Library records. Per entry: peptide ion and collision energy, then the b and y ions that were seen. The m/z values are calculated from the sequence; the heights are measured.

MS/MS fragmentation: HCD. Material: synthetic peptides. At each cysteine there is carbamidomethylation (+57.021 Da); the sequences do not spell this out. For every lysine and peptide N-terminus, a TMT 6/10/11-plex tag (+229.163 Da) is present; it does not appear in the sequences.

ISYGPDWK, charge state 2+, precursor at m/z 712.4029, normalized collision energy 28
* 343.254 [91] = b(1)
* 376.276 [100] = y(1)
* 430.286 [50] = b(2)
* 562.355 [100] = y(2)
* 593.350 [19] = b(3)
* 650.371 [14] = b(4)
* 677.382 [2] = y(3)
* 774.435 [11] = y(4)
* 831.456 [18] = y(5)
* 862.451 [54] = b(6)
* 994.520 [16] = y(6)
* 1048.530 [30] = b(7)
* 1081.552 [47] = y(7)

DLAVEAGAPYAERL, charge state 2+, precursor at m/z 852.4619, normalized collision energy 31
* 288.203 [30] = y(2)
* 345.197 [100] = b(1)
* 417.246 [4] = y(3)
* 458.281 [64] = b(2)
* 488.283 [6] = y(4)
* 529.318 [94] = b(3)
* 628.387 [51] = b(4)
* 748.399 [20] = y(6)
* 757.429 [50] = b(5)
* 786.915 [4] = b(13)^2
* 819.436 [6] = y(7)
* 828.466 [20] = b(6)
* 876.457 [20] = y(8)
* 885.488 [25] = b(7)
* 947.495 [30] = y(9)
* 956.525 [45] = b(8)
* 1076.537 [20] = y(10)
* 1175.605 [11] = y(11)
* 1246.643 [10] = y(12)
* 1359.727 [8] = y(13)

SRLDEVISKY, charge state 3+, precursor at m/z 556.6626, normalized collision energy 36
* 182.081 [3] = y(1)
* 237.155 [10] = b(2)^2
* 293.697 [2] = b(3)^2
* 351.211 [100] = b(4)^2
* 415.732 [39] = b(5)^2
* 465.266 [19] = b(6)^2
* 473.303 [2] = b(2)
* 521.808 [12] = b(7)^2
* 539.339 [19] = y(2)
* 565.324 [7] = b(8)^2
* 586.387 [1] = b(3)
* 626.371 [75] = y(3)
* 676.393 [3] = y(9)^2
* 701.414 [10] = b(4)
* 739.455 [37] = y(4)
* 830.457 [13] = b(5)
* 838.524 [14] = y(5)
* 929.525 [14] = b(6)
* 967.566 [27] = y(6)
* 1042.609 [8] = b(7)
* 1082.593 [2] = y(7)
* 1129.641 [5] = b(8)
* 1195.677 [1] = y(8)

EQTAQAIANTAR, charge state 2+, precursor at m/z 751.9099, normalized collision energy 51
* 175.119 [100] = y(1)
* 246.156 [24] = y(2)
* 347.204 [9] = y(3)
* 359.213 [90] = b(1)
* 461.247 [8] = y(4)
* 487.271 [72] = b(2)
* 532.284 [11] = y(5)
* 588.319 [84] = b(3)
* 645.368 [5] = y(6)
* 659.356 [81] = b(4)
* 716.405 [6] = y(7)
* 787.415 [77] = b(5)
* 844.464 [3] = y(8)
* 858.452 [33] = b(6)
* 915.501 [5] = y(9)
* 971.536 [3] = b(7)
* 1144.607 [3] = y(11)

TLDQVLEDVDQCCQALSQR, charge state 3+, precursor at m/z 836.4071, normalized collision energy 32
* 175.119 [20] = y(1)
* 303.178 [16] = y(2)
* 390.210 [84] = y(3)
* 503.294 [33] = y(4)
* 559.329 [19] = b(3)
* 574.331 [32] = y(5)
* 687.387 [53] = b(4)
* 702.389 [12] = y(6)
* 786.456 [100] = b(5)
* 862.420 [35] = y(7)
* 899.540 [37] = b(6)
* 1022.451 [30] = y(8)
* 1028.583 [29] = b(7)
* 1143.609 [42] = b(8)
* 1150.509 [18] = y(9)
* 1242.678 [26] = b(9)
* 1265.536 [35] = y(10)
* 1357.705 [12] = b(10)
* 1479.631 [8] = y(12)
* 1485.763 [7] = b(11)

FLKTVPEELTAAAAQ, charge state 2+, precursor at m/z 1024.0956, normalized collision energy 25
* 147.076 [6] = y(1)
* 218.114 [7] = y(2)
* 289.151 [3] = y(3)
* 360.188 [4] = y(4)
* 377.239 [1] = b(1)
* 431.225 [3] = y(5)
* 490.323 [1] = b(2)
* 532.273 [3] = y(6)
* 637.400 [2] = b(7)^2
* 701.921 [6] = b(8)^2
* 758.463 [11] = b(9)^2
* 808.987 [21] = b(10)^2
* 844.505 [41] = b(11)^2
* 847.581 [2] = b(3)
* 880.024 [92] = b(12)^2
* 915.542 [100] = b(13)^2
* 948.628 [2] = b(4)
* 951.061 [53] = b(14)^2
* 1000.495 [5] = y(10)
* 1047.697 [11] = b(5)
* 1402.835 [1] = b(8)
* 1515.919 [1] = b(9)
* 1616.966 [1] = b(10)

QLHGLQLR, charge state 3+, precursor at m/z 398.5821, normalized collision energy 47
* 175.119 [24] = y(1)
* 288.203 [5] = y(2)
* 304.690 [5] = b(3)^2
* 333.200 [5] = b(4)^2
* 358.229 [100] = b(1)
* 416.262 [5] = y(3)
* 471.313 [26] = b(2)
* 529.346 [3] = y(4)
* 586.367 [15] = y(5)
* 665.393 [2] = b(4)

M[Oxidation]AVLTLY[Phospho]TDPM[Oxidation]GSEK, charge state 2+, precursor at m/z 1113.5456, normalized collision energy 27
* 376.276 [16] = y(1)
* 377.206 [10] = b(1)
* 448.243 [7] = b(2)
* 505.318 [4] = y(2)
* 547.311 [23] = b(3)
* 592.350 [4] = y(3)
* 649.372 [6] = y(4)
* 660.395 [25] = b(4)
* 761.443 [9] = b(5)
* 874.527 [9] = b(6)
* 893.460 [100] = y(6)
* 1008.487 [5] = y(7)
* 1117.557 [5] = b(7)
* 1218.604 [2] = b(8)
* 1333.631 [55] = b(9)
* 1352.564 [9] = y(9)
* 1465.648 [3] = y(10)
* 1566.696 [10] = y(11)
* 1679.780 [7] = y(12)
* 1778.849 [2] = y(13)

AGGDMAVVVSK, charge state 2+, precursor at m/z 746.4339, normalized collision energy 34
* 301.207 [34] = b(1)
* 358.229 [10] = b(2)
* 376.276 [30] = y(1)
* 415.250 [6] = b(3)
* 463.308 [65] = y(2)
* 530.277 [100] = b(4)
* 562.376 [51] = y(3)
* 661.318 [21] = b(5)
* 661.445 [54] = y(4)
* 732.355 [56] = b(6)
* 760.513 [27] = y(5)
* 831.423 [56] = b(7)
* 831.550 [10] = y(6)
* 930.492 [42] = b(8)
* 962.591 [45] = y(7)
* 1029.560 [34] = b(9)
* 1077.618 [4] = y(8)
* 1116.592 [11] = b(10)
* 1191.661 [17] = y(10)